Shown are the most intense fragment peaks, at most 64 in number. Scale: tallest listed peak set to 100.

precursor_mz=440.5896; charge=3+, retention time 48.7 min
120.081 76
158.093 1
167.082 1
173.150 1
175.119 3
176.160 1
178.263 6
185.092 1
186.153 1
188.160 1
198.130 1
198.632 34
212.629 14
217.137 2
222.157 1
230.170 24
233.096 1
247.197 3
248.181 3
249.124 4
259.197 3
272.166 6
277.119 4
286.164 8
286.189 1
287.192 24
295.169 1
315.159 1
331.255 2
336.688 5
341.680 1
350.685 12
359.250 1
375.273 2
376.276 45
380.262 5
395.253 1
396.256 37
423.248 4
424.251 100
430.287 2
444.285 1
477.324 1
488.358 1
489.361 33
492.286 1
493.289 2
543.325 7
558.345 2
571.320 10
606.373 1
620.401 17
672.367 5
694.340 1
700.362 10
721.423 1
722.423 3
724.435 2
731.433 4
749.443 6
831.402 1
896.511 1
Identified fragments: 120.081 is Imm-F; 212.629 is b2++; 230.170 is cleaved tag; 249.124 is int(FE-CO); 259.197 is a1; 277.119 is int(FE); 286.164 is b3++; 287.192 is b1; 341.680 is b4-H2O++; 350.685 is b4++; 359.250 is y1-NH3; 376.276 is y1; 396.256 is a2; 424.251 is b2; 489.361 is y2; 543.325 is a3; 571.320 is b3; 620.401 is y3; 672.367 is a4; 700.362 is b4; 731.433 is y4-H2O; 749.443 is y4; 831.402 is b5; 896.511 is y5
Peptide call: [+229.1629]-GHFEMLK[+229.1629] (firm, 99%)
Modifications: a TMT 6/10/11-plex tag on the N-terminus and a TMT 6/10/11-plex tag on K7; Formula: C55[13C]8H100N12[15N]2O14S; Calculated mass: 1318.7473 Da; Precursor error: -0.3 ppm; Bond coverage: 6 of 6; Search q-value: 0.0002; Protein: MKI67 FHA domain-interacting nucleolar phosphoprotein (Nifk, G3H134); Position in protein: 154-160; Order not fixed by the main ion series: none

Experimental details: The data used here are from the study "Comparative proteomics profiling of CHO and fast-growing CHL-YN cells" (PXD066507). The specimen is from Cricetulus griseus. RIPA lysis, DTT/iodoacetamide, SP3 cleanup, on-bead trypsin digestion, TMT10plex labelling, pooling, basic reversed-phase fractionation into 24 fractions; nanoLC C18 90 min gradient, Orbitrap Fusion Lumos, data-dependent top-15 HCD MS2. The sample: tmt channels: CHO-K1-IgG cells, CHL-YN-IgG cells, lung tissue (triplicates); fraction: 12. Proteolytic enzyme: trypsin. Spectra from Orbitrap Fusion Lumos, fragmentation method HCD.